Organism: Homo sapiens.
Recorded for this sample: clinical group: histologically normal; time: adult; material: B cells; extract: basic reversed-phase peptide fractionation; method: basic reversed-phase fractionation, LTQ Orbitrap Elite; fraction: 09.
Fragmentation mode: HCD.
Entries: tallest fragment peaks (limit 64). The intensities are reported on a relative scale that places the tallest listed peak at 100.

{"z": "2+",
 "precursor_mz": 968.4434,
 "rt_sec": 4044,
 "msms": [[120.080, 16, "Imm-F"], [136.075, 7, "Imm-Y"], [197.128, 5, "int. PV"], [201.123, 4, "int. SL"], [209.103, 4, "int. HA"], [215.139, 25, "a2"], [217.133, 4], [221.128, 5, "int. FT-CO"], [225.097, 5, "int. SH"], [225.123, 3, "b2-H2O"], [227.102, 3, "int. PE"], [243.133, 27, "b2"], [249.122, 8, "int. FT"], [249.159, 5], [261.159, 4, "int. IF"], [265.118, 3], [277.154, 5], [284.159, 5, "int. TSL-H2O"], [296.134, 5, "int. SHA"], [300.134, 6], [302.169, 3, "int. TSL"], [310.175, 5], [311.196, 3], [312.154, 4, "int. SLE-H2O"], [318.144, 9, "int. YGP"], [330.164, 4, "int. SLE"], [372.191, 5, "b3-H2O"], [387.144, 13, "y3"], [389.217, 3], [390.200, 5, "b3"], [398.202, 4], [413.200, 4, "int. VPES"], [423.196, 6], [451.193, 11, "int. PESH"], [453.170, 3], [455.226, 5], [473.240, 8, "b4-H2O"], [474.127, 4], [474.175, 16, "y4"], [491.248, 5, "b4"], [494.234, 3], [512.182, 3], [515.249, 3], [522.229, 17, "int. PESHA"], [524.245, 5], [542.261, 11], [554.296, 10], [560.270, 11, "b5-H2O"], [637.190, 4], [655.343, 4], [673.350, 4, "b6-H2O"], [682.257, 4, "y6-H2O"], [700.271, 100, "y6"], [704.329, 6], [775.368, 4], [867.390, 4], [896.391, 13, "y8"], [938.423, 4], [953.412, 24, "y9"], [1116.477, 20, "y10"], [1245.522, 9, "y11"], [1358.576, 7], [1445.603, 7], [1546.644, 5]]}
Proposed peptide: EIFTSLEYGPVPESHAC[Carbamidomethyl]
P(correct): 99%
Modified residues: carbamidomethylation on C17; Calculated mass: 1934.8720 Da; Cleavages seen: 10 of 16; Species: Homo sapiens; Neutral mass: 1934.872 Da; Residues whose order the peaks leave open: E1-I2, S5-L6, P10-V11, P12-E13, H15-C17